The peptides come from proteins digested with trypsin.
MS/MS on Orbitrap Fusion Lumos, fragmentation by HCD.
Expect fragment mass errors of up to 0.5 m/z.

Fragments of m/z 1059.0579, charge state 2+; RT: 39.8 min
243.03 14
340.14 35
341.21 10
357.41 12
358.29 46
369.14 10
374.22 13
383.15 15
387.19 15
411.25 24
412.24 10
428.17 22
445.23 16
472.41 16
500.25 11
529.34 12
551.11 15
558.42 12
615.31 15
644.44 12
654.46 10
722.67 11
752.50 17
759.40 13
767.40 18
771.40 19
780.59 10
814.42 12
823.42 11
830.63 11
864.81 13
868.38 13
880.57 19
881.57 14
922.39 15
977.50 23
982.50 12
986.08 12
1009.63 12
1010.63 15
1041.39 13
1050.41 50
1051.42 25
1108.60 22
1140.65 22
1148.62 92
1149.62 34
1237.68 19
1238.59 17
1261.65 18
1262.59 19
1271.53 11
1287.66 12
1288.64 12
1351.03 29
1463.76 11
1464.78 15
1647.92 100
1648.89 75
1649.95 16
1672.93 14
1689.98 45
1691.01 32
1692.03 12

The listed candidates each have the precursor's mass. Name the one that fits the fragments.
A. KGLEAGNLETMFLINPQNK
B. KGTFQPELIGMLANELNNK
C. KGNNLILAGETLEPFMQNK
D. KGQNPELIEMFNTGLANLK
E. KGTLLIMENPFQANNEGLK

The answer is D. Matches among the b and y ions: 5 for A, 1 for B, 4 for C, 22 for D and 2 for E.

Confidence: very high, 99%
Ions assigned: 374.22 y3 | 445.23 y4 | 558.42 y5 | 615.31 y6 | 830.63 y8 | 977.50 y9 | 1108.60 y10 | 1237.68 y11 | 1463.76 y13 | 1689.98 y15 | 428.17 b4 | 654.46 b6 | 767.40 b7 | 880.57 b8 | 1009.63 b9 | 1140.65 b10 | 1287.66 b11 | 644.44 b11 2+ | 780.59 b14 2+ | 1672.93 b15 | 411.25 b4-NH3 | 986.08 b18 2+ or y18-H2O 2+ | 1050.41 prec-H2O 2+ | 1238.59 y11 isotope | 1691.01 y15 isotope